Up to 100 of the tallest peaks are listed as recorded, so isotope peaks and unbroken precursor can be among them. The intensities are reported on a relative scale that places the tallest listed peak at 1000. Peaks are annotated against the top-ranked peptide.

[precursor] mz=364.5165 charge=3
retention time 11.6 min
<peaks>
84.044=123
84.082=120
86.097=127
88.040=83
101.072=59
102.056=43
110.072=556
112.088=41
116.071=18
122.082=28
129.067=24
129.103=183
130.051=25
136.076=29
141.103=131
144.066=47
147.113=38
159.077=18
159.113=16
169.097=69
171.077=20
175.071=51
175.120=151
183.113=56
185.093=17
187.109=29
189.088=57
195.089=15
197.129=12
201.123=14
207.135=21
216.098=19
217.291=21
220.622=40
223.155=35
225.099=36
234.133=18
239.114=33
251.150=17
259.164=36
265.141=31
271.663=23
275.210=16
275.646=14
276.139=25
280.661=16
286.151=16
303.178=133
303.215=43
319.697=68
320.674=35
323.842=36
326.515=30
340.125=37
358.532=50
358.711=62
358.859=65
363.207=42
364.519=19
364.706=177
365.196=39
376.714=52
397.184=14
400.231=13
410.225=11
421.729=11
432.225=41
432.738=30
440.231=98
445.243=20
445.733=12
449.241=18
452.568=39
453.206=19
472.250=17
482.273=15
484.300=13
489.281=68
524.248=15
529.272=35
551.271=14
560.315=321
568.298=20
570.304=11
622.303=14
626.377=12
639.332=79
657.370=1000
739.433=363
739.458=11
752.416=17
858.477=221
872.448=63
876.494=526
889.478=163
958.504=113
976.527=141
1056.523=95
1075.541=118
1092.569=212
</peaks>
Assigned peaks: 175.120: y1, 303.178: y2, 440.231: y3, 220.622: y3(2+), 568.298: y4, 639.332: y5, 752.416: y6, 376.714: y6(2+), 889.478: y7, 445.243: y7(2+), 340.125: b3, 453.206: b4, 524.248: b5, 286.151: y2-NH3, 551.271: y4-NH3, 276.139: y4-NH3(2+), 622.303: y5-NH3, 872.448: y7-NH3, 958.504: y8-H2O, 88.040: a1, 175.071: a2, 364.519: precursor(3+), 84.044: imm. Q-NH3, 86.097: imm. L/I, 101.072: imm. Q, 110.072: imm. H, 112.088: imm. R-NH3
Candidates, best first:
1. DSHLAQHQR 99%
Modifications: none
Molecular formula: C44H70N18O15
Calculated mass: 1090.5268 Da
Error: +0.8 ppm
Neutral mass: 1090.528 Da
Residues whose order the peaks leave open: D1-S2

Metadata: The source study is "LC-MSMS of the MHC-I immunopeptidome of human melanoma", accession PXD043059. This sample is of Homo sapiens origin. Sample conditions: extract: MHC class I immunoprecipitated peptides. The peptides went into the measurement without being digested by a protease. Measured on orbitrap.